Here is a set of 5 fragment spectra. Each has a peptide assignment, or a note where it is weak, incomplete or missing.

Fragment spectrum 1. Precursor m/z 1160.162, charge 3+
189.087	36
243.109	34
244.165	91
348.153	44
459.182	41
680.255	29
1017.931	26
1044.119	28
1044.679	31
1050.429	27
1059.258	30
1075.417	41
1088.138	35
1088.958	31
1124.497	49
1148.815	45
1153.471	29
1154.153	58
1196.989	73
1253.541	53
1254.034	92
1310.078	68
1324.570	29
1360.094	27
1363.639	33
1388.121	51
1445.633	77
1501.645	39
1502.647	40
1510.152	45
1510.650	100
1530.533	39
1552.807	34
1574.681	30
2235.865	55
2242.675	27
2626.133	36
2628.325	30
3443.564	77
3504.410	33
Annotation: 189.087 (a2), 243.109 (internal NQ), 244.165 (y2), 459.182 (b4), 1088.958 (y18^2), 1153.471 (y19^2), 1154.153 (precursor-NH3^3), 1196.989 (y20^2), 1253.541 (y21^2), 1254.034 (y21^2+i), 1310.078 (y22^2), 1363.639 (y11), 1388.121 (y24^2), 1445.633 (y25^2), 1501.645 (y26-NH3^2), 1510.152 (y26^2), 1510.650 (y26^2+i)
Plausible peptides:
- DTNQEDGVIISEHGEDEMDMESEKEEEKPK with an M+1 precursor	very likely, 90%
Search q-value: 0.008; Stretches of unproven order: D1-Q4, G7-V8, H13-D19, M20-K28, P29-K30

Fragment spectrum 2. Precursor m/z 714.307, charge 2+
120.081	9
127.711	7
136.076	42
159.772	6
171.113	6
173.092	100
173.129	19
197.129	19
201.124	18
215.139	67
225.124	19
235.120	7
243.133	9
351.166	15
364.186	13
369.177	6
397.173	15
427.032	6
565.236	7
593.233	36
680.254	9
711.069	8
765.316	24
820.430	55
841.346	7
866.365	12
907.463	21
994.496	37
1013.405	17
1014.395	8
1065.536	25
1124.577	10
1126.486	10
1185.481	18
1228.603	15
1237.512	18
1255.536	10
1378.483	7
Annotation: 120.081 (F immonium), 171.113 (internal LG), 173.092 (y2), 215.139 (a2), 225.124 (b2-H2O), 235.120 (internal PH), 243.133 (b2), 397.173 (b4-H2O), 593.233 (internal PHDNE), 765.316 (y7), 866.365 (y8), 1126.486 (b10), 1185.481 (y11), 1237.512 (b11-H2O), 1255.536 (b11)
Plausible peptides:
- ELGDFTPHDNEPG	very likely, 90%
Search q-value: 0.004; Stretches of unproven order: E1-L2, G3-F5, P7-N10, P12-G13

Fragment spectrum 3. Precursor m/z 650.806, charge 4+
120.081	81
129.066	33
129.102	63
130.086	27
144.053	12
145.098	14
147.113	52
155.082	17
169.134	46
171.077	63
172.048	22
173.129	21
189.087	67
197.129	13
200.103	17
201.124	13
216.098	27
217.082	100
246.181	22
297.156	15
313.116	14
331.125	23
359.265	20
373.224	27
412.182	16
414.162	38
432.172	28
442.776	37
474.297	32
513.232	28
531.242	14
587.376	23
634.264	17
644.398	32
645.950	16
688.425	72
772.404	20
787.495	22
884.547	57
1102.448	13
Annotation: 129.102 (y1-H2O), 130.086 (y1-NH3), 147.113 (y1), 246.181 (y2), 513.232 (b4), 531.242 (y9-NH3^2)
Plausible peptides:
- QQQQQQQQQQLQMPQM(+15.99)EAEVK	long shot, 35%
- QQQQQQQQQQLQM(+15.99)PQMEAEVK	long shot, 20%
- none of these	toss-up, 45%

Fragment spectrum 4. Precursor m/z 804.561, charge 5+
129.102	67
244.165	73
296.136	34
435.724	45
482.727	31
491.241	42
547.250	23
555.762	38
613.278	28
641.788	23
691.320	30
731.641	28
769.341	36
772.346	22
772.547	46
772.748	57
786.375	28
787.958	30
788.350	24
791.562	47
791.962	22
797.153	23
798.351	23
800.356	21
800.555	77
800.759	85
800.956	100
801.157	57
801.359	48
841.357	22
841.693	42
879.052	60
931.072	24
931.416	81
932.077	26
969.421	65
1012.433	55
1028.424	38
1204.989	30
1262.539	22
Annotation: 129.102 (y1-H2O), 244.165 (y2), 296.136 (b3), 482.727 (b9-NH3^2), 491.241 (b9^2), 547.250 (b10-NH3^2), 555.762 (b10^2), 613.278 (b11^2), 641.788 (b12^2), 691.320 (b13^2), 731.641 (y18^3), 772.346 (y33^5), 772.547 (y33^5+i), 772.748 (y33^5+2i), 800.356 (precursor-H2O^5), 800.555 (precursor-NH3^5), 800.759 (precursor-NH3^5+i), 800.956 (precursor-NH3^5+2i), 801.157 (precursor-NH3^5+3i), 841.357 (y21^3), 841.693 (y21^3+i), 879.052 (y22^3), 931.072 (y24^3), 969.421 (y25^3), 1012.433 (y26^3), 1028.424 (y17^2), 1204.989 (y20^2)
Plausible peptides:
- TGHVKDTNQEDGVIISEHGEDEMDM(+15.99)ESEKEEEKPK with an M+3 precursor	toss-up, 50%
- TGHVKDTNQEDGVIISEHGEDEM(+15.99)DMESEKEEEKPK with an M+3 precursor	toss-up, 40%

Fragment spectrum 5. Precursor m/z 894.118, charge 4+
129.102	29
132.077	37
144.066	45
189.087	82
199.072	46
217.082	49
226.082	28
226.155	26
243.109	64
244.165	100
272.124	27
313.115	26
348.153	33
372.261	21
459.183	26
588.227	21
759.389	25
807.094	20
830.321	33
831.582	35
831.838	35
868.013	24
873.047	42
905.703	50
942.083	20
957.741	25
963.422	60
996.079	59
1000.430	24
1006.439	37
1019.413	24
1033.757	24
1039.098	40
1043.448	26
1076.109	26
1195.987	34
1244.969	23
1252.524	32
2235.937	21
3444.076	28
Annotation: 129.102 (y1-H2O), 189.087 (a2), 199.072 (b2-H2O), 217.082 (b2), 226.155 (y2-H2O), 243.109 (internal NQ), 244.165 (y2), 272.124 (internal DGV), 313.115 (b3-H2O), 372.261 (y3), 459.183 (b4), 588.227 (b5), 759.389 (y6), 830.321 (y20^3), 868.013 (y21^3), 905.703 (y22^3), 957.741 (y24^3), 996.079 (y25^3), 1019.413 (y17-H3PO4^2), 1039.098 (y26^3), 1244.969 (y20^2), 1252.524 (y21-H3PO4^2)
Plausible peptides:
- DTNQEDGVIISEHGEDEMDM(+15.99)ES(+79.97)EKEEEKPK	toss-up, 50%
- DTNQEDGVIISEHGEDEM(+15.99)DMES(+79.97)EKEEEKPK	long shot, 30%
- none of these	long shot, 20%

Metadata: The biological source of the sample is Homo sapiens. Sample conditions: strain: HEK293T; material: cells; extract: in-gel tryptic digest of gel slices. The digest was prepared with trypsin. Mass spectrometer: Orbitrap Fusion. Fragmentation method: HCD.